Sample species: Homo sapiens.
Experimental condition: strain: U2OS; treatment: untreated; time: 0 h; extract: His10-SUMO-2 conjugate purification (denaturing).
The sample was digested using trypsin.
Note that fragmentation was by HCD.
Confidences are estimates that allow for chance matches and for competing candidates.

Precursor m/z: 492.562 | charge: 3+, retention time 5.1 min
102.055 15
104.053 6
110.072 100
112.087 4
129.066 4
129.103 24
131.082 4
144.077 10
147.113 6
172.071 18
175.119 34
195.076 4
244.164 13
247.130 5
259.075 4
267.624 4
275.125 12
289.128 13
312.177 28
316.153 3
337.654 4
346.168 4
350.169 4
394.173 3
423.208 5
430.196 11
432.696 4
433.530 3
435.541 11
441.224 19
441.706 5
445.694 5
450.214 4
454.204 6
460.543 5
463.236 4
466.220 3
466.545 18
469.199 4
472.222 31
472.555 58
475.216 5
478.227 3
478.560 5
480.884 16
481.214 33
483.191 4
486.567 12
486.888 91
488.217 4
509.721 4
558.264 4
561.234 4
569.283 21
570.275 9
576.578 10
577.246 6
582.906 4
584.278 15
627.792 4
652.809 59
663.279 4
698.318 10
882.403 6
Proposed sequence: (+43.01)-QHREPSEQEHR
How sure: 0.99
PTMs: carbamylation on the N-terminus | Chemical formula: C58H90N24O22 | Bonds covered: 9 of 10 | From protein: Smad nuclear-interacting protein 1 (SNIP1, Q8TAD8) | Species: Homo sapiens | Order not fixed by the main ion series: R3-E4
Fragment ions:
- 102.055: immonium E
- 110.072: immonium H
- 112.087: immonium R-NH3
- 144.077: a1
- 172.071: b1
- 175.119: y1
- 289.128: b4-NH3 2+
- 312.177: y2
- 337.654: b5-NH3 2+
- 346.168: b5 2+
- 423.208: y3-H2O
- 432.696: y7-H2O 2+
- 435.541: y10 3+
- 441.224: y3
- 441.706: y7 2+
- 445.694: b7-NH3 2+
- 454.204: b7 2+
- 486.567: precursor-H2O 3+
- 486.888: precursor-NH3 3+
- 509.721: b8-NH3 2+
- 569.283: y4
- 577.246: b4-NH3
- 584.278: y9 2+
- 652.809: y10 2+
- 698.318: y5
- 882.403: y7